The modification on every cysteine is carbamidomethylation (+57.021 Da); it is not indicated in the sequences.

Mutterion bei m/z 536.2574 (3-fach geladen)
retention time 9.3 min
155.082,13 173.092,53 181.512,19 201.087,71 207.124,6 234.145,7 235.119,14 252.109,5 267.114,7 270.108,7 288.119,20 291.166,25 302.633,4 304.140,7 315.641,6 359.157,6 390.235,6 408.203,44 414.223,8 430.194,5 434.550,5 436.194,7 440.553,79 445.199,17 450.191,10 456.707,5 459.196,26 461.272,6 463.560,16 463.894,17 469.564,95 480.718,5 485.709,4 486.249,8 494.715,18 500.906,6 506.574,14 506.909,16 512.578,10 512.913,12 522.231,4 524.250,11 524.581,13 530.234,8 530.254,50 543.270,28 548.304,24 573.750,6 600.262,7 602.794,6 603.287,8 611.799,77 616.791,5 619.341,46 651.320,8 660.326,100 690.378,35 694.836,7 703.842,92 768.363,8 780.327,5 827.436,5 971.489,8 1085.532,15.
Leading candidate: AESPHNGSHAASAVGSK
ID confidence: 0.99
Molecular formula: C65H103N23O25; Monoisotopic mass: 1605.7495 Da; Precursor mass error: +0.5 ppm; Cleavages seen: 14 of 16; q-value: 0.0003; Organism: Chlamydomonas reinhardtii; Observed mass: 1605.750 Da; Stretches of unproven order: G7-S8, S16-K17
Peaks accounted for:
y2 +SK	234.145
y3 +G	291.166
y4 +V	390.235
y5 +A	461.272
y6 +S	548.304
y7 +A	619.341
y8 +A	690.378
y9 +H	827.436
y9++	414.223
y11 +GS	971.489
y11++	486.249
y12 +N	1085.532
y12++	543.270
y13++ +H	611.799
y14++ +P	660.326
y14+++	440.553
y15++ +S	703.842
y15+++	469.564
y16++ +E	768.363
y16+++	512.578
b2 +AE	201.087
b3 +S	288.119
b5 +PH	522.231
b8 +NGS	780.327
b9++ +H	459.196
b10++ +A	494.715
b11++ +A	530.234
b12++ +S	573.750
y13-H2O++	602.794
y13-NH3++	603.287
y14-H2O++	651.320
y15-H2O++	694.836
b3-H2O	270.108
b9-H2O++	450.191
b10-H2O++	485.709
b13-H2O++	600.262
a2	173.092
parent-H2O+++	530.254
int PH-CO	207.124
int PH	235.119
int HN	252.109
int SPHN	436.194
y16+++ iso1	512.913

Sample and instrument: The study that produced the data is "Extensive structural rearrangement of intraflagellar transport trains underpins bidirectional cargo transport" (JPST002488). The biological source of the sample is Chlamydomonas reinhardtii. Recorded for this sample: strain: CC-4422 (dhc1b-3, mt+); genotype: dhc1b-3 temperature-sensitive dynein-2 heavy chain mutant; material: cilia; treatment: 34 °C for 10 hours, in situ DSSO cross-linking; medium: Tris-acetate-phosphate (TAP); extract: DSSO cross-linked peptides, size exclusion chromatography fraction; fraction: SEC B12. Digestion: trypsin. Instrument used: Orbitrap Eclipse.